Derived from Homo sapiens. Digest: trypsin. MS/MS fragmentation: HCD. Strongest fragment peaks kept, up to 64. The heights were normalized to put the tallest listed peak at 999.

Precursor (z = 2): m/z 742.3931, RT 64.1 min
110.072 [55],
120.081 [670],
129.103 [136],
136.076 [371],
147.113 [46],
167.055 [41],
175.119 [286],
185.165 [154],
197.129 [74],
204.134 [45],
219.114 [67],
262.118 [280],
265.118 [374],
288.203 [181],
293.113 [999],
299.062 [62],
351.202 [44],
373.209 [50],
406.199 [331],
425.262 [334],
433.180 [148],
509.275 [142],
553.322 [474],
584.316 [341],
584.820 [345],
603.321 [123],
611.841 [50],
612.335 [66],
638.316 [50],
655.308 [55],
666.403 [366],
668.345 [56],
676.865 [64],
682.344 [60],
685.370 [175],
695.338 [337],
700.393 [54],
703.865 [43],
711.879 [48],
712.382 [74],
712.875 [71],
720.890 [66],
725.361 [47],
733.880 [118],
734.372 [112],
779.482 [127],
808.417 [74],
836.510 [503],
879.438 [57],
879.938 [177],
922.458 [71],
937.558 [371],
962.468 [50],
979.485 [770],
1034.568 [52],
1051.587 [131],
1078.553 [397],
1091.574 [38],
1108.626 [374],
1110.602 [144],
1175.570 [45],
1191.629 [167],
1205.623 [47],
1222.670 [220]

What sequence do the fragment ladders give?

The neutral mass of the precursor (m/z 742.3931, 2+) is 1482.772 Da.

Reading from the C-terminal end, the y series starts at water plus a proton (19.018):
y1 175.119: +156.101 = R
y2 288.203: +113.084 = L/I
y3 425.262: +137.059 = H
y4 553.322: +128.060 = Q
y5 666.403: +113.081 = L/I
y6 779.482: +113.079 = L/I
y7 836.510: +57.028 = G
y8 937.558: +101.048 = T
y9 1051.587: +114.029 = N
y10 1108.626: +57.039 = G
y11 1222.670: +114.044 = N
From: last y ion; to: whole peptide (MH+); difference: 261.11 = a mass that would fit F + N

b series, read from the N-terminus, starting from a proton (1.007):
b2 262.118: +261.111 = a mass that would fit F + N
b4 433.180: +171.062 = a mass that would fit G + N

That gives (261.111 Da)NGNTGLLQHLR; these steps do not settle the rest. Mass does not tell L from I, so L stands for either.

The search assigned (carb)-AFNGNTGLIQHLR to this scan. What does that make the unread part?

The gap of 261.111 is (carb)-AF, calculated 261.111.
Calculated mass 1482.769 Da; observed 1482.772 Da.

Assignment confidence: 0.99
Assigned peaks: 120.08 -> imm(F), 836.51 -> y7, 553.32 -> y4, 1108.63 -> y10, 937.56 -> y8, 666.40 -> y5, 425.26 -> y3, 175.12 -> y1, 262.12 -> b2, 1222.67 -> y11, 288.20 -> y2, 685.37 -> y12++, 433.18 -> b4, 1051.59 -> y9, 779.48 -> y6, 603.32 -> y11-NH3++, 733.88 -> precursor-NH3++, 676.87 -> y12-NH3++, 110.07 -> imm(H), 1034.57 -> y9-NH3, 611.84 -> y11++, 1205.62 -> y11-NH3